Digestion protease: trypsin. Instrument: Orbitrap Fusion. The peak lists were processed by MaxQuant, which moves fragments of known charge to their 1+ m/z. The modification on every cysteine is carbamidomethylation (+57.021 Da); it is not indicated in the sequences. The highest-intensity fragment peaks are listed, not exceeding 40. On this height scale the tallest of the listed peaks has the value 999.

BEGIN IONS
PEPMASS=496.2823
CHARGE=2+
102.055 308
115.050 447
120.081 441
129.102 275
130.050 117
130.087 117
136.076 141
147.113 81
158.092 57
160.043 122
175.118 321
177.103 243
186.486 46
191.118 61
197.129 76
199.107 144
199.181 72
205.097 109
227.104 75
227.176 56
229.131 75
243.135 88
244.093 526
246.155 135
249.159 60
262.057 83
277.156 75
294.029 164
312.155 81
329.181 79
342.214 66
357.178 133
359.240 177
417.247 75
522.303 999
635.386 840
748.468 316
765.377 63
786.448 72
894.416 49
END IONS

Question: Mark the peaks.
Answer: {"175.118": "y1", "246.155": "y2", "359.240": "y3", "522.303": "y4", "635.386": "y5", "748.468": "y6", "115.050": "b2", "244.093": "b3", "357.178": "b4", "158.092": "y1-NH3", "229.131": "y2-NH3", "342.214": "y3-NH3", "329.181": "a4", "199.181": "internal LL-CO", "227.176": "internal LL", "243.135": "internal EL", "249.159": "internal LY-CO", "277.156": "internal LY", "102.055": "Imm-E", "136.076": "Imm-Y"}

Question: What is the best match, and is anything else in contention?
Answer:
* GGELLYLAR - 99%